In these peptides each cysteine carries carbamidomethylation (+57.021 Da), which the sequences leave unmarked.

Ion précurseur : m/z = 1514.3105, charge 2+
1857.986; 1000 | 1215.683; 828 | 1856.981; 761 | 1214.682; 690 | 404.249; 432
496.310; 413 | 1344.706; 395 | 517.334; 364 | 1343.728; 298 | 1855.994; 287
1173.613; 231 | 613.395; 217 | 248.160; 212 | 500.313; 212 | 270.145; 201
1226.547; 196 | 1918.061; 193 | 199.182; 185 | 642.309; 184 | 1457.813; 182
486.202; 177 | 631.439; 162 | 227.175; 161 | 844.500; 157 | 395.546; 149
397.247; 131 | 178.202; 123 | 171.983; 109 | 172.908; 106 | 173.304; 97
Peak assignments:
248.160	y2
404.249	y4
517.334	y5
1214.682	y11
1343.728	y12
1855.994	y17
227.175	b2
613.395	b6
500.313	y5-17
397.247	b4-18
496.310	b5-18
199.182	a2
486.202	int PLCD
642.309	int PSSQIE
1215.683	y11+i
Proposed peptides:
#1 LITSVVSTGQWPSSQIEPLCDVLLGVTK	fairly high, 90%
Modified residues: only the fixed ones
Formula: C135H223N33O43S
Theoretical neutral mass: 3026.5998 Da
Error: +2.2 ppm
Matched intensity: 54%
Bond coverage: 8 of 27
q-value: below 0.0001
Protein's organism: Saccharomyces cerevisiae

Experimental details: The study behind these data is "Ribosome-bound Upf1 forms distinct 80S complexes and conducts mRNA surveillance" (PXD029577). Sample: Saccharomyces cerevisiae. Recorded for this sample: method: Orbitrap Fusion Lumos, C-terminal FLAG tag dataset. The sample was digested using trypsin.